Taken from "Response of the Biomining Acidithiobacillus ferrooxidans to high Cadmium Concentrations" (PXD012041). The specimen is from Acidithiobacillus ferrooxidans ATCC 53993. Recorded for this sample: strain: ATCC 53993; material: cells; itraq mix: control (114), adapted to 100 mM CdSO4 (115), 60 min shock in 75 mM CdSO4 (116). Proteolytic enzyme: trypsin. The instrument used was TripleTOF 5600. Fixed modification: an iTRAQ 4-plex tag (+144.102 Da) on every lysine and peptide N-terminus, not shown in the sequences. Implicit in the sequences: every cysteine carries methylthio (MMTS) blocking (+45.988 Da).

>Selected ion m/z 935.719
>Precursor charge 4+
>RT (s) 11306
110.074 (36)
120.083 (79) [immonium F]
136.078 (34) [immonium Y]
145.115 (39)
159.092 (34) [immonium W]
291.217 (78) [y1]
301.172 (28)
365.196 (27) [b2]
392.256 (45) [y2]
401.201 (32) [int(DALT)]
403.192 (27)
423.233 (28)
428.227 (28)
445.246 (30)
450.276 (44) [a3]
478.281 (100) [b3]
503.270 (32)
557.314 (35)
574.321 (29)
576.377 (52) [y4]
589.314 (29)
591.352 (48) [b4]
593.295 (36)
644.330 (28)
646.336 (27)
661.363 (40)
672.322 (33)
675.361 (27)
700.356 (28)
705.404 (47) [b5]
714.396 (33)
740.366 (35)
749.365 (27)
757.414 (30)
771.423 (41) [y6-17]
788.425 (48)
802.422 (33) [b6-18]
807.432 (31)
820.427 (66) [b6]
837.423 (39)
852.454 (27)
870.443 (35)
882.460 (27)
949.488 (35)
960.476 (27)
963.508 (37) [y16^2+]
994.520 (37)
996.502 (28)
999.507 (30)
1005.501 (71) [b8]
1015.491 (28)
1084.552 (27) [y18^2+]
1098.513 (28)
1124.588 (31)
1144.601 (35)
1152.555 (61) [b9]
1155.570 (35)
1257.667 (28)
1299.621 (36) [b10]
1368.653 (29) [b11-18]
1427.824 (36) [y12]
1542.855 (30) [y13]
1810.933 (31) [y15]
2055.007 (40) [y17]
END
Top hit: YGLINDQGFFSWLEDHMDAVLAREPDALTK
Probability correct: 0.99
Lower-ranked matches: n/a
Modifications: only the fixed ones
Formula: C164[13C]6H255N41[15N]2O50S
Calculated mass: 3738.8596 Da
Share of listed intensity explained: 48%
Bond coverage: 17 of 29
Organism: Acidithiobacillus ferrooxidans
Observed mass: 3738.847 Da